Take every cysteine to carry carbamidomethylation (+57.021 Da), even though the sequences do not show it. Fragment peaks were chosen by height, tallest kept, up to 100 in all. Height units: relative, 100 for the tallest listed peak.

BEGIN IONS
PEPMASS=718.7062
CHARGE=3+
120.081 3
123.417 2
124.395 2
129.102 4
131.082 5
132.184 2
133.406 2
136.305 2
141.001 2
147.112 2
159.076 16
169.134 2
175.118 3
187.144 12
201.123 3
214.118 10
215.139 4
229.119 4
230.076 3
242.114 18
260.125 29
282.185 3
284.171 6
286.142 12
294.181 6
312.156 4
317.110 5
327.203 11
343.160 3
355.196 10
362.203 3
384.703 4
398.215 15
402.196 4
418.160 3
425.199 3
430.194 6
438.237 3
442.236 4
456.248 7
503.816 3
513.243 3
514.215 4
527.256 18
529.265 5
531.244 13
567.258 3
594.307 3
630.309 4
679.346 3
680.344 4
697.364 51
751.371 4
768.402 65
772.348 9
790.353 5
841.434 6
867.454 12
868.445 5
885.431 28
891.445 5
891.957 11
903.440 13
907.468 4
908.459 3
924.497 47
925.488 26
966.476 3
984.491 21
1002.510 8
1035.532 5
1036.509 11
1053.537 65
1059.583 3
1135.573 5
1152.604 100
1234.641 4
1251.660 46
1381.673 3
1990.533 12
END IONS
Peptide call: TGTLTSDNLVVEGVAGIENHK
Chance of being right: 99%
Close rivals: -
Elemental formula: C91H152N26O34
Calculated monoisotopic mass: 2153.0964 Da
Share of listed intensity explained: 81%
Protein: Manganese-transporting ATPase 13A1 (LOC113501493, A0A7E5WCL3)
Position in protein: 497-517
Organism: Trichoplusia ni
Neutral mass: 2153.097 Da
Fragment matches: y11 (1152.604), y10 (1053.537), y7 (768.402), y6 (697.364), y9 (924.497), y12 (1251.660), b3 (260.125), b9-H2O (885.431), b10-H2O (984.491), y4 (527.256), b3-H2O (242.114), b2 (159.076), y3 (398.215), b9 (903.440), TL-CO internal (187.144), y8 (867.454), VEG internal (286.142), y10-NH3 (1036.509), NLV internal (327.203), b4-H2O (355.196), b8-H2O (772.348), b10 (1002.510), b5-H2O (456.248), SDNL internal (430.194), y2 (284.171), y10-H2O (1035.532), SDN internal (317.110), b8 (790.353), y11-NH3 (1135.573), y17++ (891.445), a2 (131.082), VE internal (229.119), TL internal (215.139), y7++ (384.703), y7-NH3 (751.371), y6-NH3 (680.344), y12-NH3 (1234.641), y9-NH3 (907.468), y5-NH3++ (312.156), y1-H2O (129.102), y6-H2O (679.346), TSDN internal (418.160), DN internal (230.076), DNL internal (343.160), VE-CO internal (201.123), y1 (147.112)

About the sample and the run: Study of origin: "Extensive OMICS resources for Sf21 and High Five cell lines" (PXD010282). Species listed for the study: Spodoptera frugiperda and Trichoplusia ni. For digestion, trypsin was used. Charge deconvolution was applied to those fragments whose charge was readable.